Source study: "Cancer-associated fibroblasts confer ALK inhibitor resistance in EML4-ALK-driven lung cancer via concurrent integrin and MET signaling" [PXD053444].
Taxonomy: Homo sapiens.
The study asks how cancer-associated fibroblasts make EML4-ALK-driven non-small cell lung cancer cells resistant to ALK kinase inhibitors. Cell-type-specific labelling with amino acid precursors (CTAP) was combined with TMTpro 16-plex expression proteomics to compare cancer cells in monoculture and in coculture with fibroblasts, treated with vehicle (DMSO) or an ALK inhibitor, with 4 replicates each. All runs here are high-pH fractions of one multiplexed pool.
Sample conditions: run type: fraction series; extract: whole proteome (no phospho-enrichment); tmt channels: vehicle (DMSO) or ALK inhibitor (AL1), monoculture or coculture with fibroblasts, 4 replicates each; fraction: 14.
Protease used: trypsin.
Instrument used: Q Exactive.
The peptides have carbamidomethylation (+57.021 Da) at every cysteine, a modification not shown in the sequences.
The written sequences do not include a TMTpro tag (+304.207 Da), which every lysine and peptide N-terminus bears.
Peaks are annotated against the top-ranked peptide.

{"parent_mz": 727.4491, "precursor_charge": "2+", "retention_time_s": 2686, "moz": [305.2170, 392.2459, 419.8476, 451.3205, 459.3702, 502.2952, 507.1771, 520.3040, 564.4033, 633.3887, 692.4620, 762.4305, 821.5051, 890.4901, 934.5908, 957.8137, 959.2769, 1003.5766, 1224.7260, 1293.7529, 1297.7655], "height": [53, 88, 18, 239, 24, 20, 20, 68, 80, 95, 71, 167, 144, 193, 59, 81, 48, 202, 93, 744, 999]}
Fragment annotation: 451.32 [y1] | 564.40 [y2] | 692.46 [y3] | 821.51 [y4] | 934.59 [y5] | 392.25 [b1] | 520.30 [b2] | 633.39 [b3] | 762.43 [b4] | 890.49 [b5] | 1003.58 [b6] | 502.30 [b2-H2O] | 305.22 [cleaved tag]
Leading candidate: SQIEQLK
Confidence: high
Modifications: only the fixed ones; Chemical formula: C52[13C]14H114N12[15N]4O19; Calculated mass: 1452.8797 Da; Mass error: +2.7 ppm; Matched intensity: 42%; Cleavages seen: 6 of 6; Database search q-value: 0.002; From protein: Kinectin (KTN1, Q86UP2); Organism: Homo sapiens; Measured neutral mass: 1452.884 Da; Order not fixed by the main ion series: none